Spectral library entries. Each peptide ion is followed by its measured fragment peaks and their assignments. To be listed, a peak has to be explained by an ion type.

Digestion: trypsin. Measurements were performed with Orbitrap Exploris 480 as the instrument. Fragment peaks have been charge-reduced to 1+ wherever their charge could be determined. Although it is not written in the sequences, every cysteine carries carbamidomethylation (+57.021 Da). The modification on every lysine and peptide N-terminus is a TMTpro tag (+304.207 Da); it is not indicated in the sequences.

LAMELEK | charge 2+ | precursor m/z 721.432
1441.851 [100] precursor
1024.563 [12] y6
991.541 [22] b6
963.548 [3] a6
953.524 [14] y5
862.500 [16] b5
822.487 [9] y4
749.416 [25] b4
693.444 [13] y3
620.373 [6] b3
580.360 [13] y2
562.349 [2] y2-H2O
489.334 [22] b2
451.318 [30] y1
418.297 [38] b1
390.302 [12] a1
305.213 [25] tag ion
Certainty: 99%

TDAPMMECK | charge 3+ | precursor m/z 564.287
871.429 [6] y4
820.417 [43] b5
792.421 [11] a5
722.380 [12] y3-H2O
689.377 [16] b4
611.348 [30] y2
594.319 [37] y2-NH3
592.325 [95] b3
521.288 [38] b2
451.319 [100] y1
406.261 [6] b1
305.214 [18] tag ion
Certainty: 99%